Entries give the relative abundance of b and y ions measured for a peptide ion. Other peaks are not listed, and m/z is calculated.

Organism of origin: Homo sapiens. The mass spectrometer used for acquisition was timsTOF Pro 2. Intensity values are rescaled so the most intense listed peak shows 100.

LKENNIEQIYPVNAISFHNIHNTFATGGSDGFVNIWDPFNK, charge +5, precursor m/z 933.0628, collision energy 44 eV
806.383 | 100 = y(6)
505.277 | 71 = y(4)
712.399 | 63 = b(6)
620.304 | 57 = y(5)
541.796 | 41 = b(9)++
599.315 | 39 = b(5)
919.467 | 38 = y(7)
485.272 | 29 = b(4)
623.327 | 27 = b(10)++
969.500 | 27 = b(8)
671.854 | 25 = b(11)++
841.441 | 24 = b(7)
1238.143 | 24 = b(21)++
485.254 | 23 = b(8)++
778.409 | 22 = b(13)++
1245.647 | 22 = b(10)
566.793 | 21 = y(9)++
1033.510 | 21 = y(8)
1056.050 | 21 = b(18)++
1345.688 | 20 = b(23)++
1132.579 | 20 = y(9)
1419.222 | 16 = b(24)++
1162.540 | 16 = y(21)++
1082.584 | 15 = b(9)
421.224 | 15 = b(7)++
1652.770 | 14 = y(15)

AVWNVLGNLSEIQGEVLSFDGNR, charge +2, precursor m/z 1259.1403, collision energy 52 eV
695.311 | 100 = y(6)
907.463 | 97 = y(8)
346.183 | 75 = y(3)
570.303 | 72 = b(5)
854.452 | 59 = b(8)
1093.527 | 58 = y(10)
740.409 | 53 = b(7)
461.210 | 48 = y(4)
1054.568 | 42 = b(10)
471.235 | 40 = b(4)
1550.745 | 39 = y(14)
1296.695 | 38 = b(12)
1036.506 | 37 = y(9)
1481.775 | 37 = b(14)
683.388 | 36 = b(6)
1463.713 | 34 = y(13)
1221.586 | 31 = y(11)
808.395 | 31 = y(7)
608.279 | 29 = y(5)
1424.753 | 22 = b(13)
967.536 | 21 = b(9)
1183.611 | 15 = b(11)
1334.670 | 6 = y(12)

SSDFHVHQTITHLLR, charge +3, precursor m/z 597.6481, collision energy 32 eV
852.452 | 100 = y(14)++
677.889 | 90 = y(11)++
437.167 | 80 = b(4)
290.098 | 66 = b(3)
808.936 | 65 = y(13)++
538.346 | 63 = y(4)
520.233 | 62 = b(9)++
673.294 | 59 = b(6)
609.359 | 57 = y(10)++
639.394 | 55 = y(5)
938.411 | 49 = b(8)
1039.459 | 48 = b(9)
981.584 | 44 = y(8)
559.825 | 43 = y(9)++
853.525 | 41 = y(7)
752.478 | 35 = y(6)
574.226 | 25 = b(5)
810.353 | 24 = b(7)

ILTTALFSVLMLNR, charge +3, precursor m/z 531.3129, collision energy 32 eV
533.286 | 100 = y(4)
646.370 | 98 = y(5)
745.439 | 74 = y(6)
500.308 | 55 = b(5)
832.471 | 41 = y(7)
979.539 | 35 = y(8)
613.392 | 29 = b(6)

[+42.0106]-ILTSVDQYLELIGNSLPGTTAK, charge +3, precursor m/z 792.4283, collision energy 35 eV
1075.567 | 100 = b(9)
650.859 | 68 = y(13)++
962.483 | 62 = b(8)
574.320 | 43 = y(6)
707.401 | 29 = y(14)++
1300.711 | 15 = y(13)
1058.584 | 12 = y(11)

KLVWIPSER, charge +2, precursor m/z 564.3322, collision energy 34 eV
787.410 | 100 = y(6)
601.330 | 93 = y(5)
886.478 | 87 = y(7)
488.246 | 77 = y(4)
391.194 | 43 = y(3)
527.334 | 40 = b(4)
640.418 | 40 = b(5)
999.562 | 36 = y(8)
341.255 | 31 = b(3)

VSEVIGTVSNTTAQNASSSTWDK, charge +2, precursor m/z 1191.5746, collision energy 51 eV
585.324 | 100 = b(6)
686.372 | 89 = b(7)
549.267 | 67 = y(4)
1123.501 | 59 = y(10)
1188.611 | 59 = b(12)
785.440 | 54 = b(8)
528.303 | 46 = b(5)
1510.677 | 38 = y(14)
810.363 | 35 = y(7)
995.443 | 28 = y(9)

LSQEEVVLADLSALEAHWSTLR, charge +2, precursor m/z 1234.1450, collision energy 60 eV
458.225 | 100 = b(4)
686.336 | 80 = b(6)
785.404 | 74 = b(7)
799.421 | 72 = y(6)
329.182 | 68 = b(3)
389.251 | 66 = y(3)
476.283 | 56 = y(4)
587.267 | 54 = b(5)
1284.668 | 53 = b(12)
1498.765 | 52 = y(13)
870.458 | 51 = y(7)
1270.654 | 51 = y(11)
1355.705 | 49 = b(13)
1183.622 | 49 = y(10)
1383.738 | 49 = y(12)
969.525 | 38 = b(9)
999.501 | 38 = y(8)
1112.585 | 38 = y(9)
662.362 | 38 = y(5)
1569.802 | 35 = y(14)
898.488 | 34 = b(8)
1197.636 | 28 = b(11)
1084.552 | 15 = b(10)

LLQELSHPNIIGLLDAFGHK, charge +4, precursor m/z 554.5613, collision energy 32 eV
787.410 | 100 = y(7)
559.299 | 74 = y(5)
488.262 | 64 = y(4)
535.803 | 63 = y(10)++
866.481 | 62 = y(16)++
341.193 | 59 = y(3)
697.893 | 58 = y(13)++
1145.631 | 53 = b(10)
484.277 | 49 = b(4)
931.002 | 47 = y(17)++
957.515 | 41 = y(9)
1070.599 | 38 = y(10)
479.261 | 38 = y(9)++
821.452 | 37 = b(7)
1394.779 | 37 = y(13)
674.326 | 31 = y(6)
649.367 | 19 = y(12)++
900.494 | 19 = y(8)
1032.547 | 17 = b(9)
658.372 | 11 = b(12)++

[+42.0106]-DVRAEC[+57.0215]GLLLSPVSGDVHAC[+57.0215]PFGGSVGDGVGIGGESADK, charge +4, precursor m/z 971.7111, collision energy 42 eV
932.468 | 100 = y(10)
1037.468 | 88 = y(22)++
833.400 | 87 = y(9)
974.483 | 85 = b(18)++
1087.003 | 57 = y(23)++
1266.077 | 50 = y(27)++
1138.544 | 49 = b(21)++
853.405 | 6 = y(19)++

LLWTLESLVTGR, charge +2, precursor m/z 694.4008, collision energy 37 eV
632.373 | 100 = y(6)
975.547 | 77 = y(9)
761.415 | 70 = y(7)
1161.626 | 67 = y(10)
874.499 | 66 = y(8)
1274.710 | 26 = y(11)
514.302 | 25 = b(4)
545.341 | 19 = y(5)
1055.614 | 17 = b(9)
432.257 | 17 = y(4)
756.429 | 12 = b(6)
627.386 | 11 = b(5)
413.255 | 10 = b(3)
843.461 | 10 = b(7)
333.188 | 3 = y(3)